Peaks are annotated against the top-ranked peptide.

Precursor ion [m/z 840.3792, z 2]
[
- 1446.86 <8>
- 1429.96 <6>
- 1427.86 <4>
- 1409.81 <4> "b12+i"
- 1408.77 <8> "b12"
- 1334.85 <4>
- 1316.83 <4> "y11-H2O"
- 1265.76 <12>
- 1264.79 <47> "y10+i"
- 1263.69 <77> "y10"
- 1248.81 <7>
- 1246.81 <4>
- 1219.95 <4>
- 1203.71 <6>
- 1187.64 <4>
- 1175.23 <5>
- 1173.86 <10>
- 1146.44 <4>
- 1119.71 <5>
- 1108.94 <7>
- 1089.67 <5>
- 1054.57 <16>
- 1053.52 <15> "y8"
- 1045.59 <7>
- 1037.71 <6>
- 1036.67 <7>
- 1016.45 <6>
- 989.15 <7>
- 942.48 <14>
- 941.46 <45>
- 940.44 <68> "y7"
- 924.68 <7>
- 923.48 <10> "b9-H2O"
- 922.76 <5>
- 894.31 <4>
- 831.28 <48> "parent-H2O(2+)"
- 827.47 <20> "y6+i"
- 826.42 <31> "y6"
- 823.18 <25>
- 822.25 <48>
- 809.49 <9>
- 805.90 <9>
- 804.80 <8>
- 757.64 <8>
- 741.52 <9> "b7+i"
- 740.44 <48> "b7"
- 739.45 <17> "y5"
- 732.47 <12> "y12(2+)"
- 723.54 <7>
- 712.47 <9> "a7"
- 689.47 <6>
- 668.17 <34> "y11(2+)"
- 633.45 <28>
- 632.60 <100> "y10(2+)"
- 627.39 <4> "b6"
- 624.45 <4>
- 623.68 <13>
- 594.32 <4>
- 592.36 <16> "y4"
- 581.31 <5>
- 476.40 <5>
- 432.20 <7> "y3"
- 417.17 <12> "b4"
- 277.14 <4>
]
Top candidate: TDEAPLLNSFC[Carbamidomethyl]C[Carbamidomethyl]PR [secure, 99%]
Mods: carbamidomethylation on C11 and carbamidomethylation on C12 | Formula: C70H110N20O24S2 | Precursor mass error: -0.3 ppm | Share of listed intensity explained: 60% | Precursor neutral mass: 1678.744 Da

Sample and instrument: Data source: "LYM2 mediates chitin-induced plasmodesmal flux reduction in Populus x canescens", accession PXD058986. The specimen is from Populus tremula x Populus alba. The study asks whether poplar LYM2 paralogs and PcLYM2-2 splice variants are made as proteins and bind chitin. Leaf protein extracts of soil-grown grey poplar were enriched on chitin magnetic beads, and the pull-downs were separated by SDS-PAGE, digested in-gel and analysed by LC-MS/MS; there is no control group. Sample conditions: strain: INRA 717-1B4; material: leaf; extract: chitin bead affinity pull-down, SDS-PAGE gel slice in-gel tryptic digest. Enzyme used for proteolysis: trypsin. Note that the instrument was LTQ Orbitrap Velos. Fragment m/z values are accurate only to about 0.5.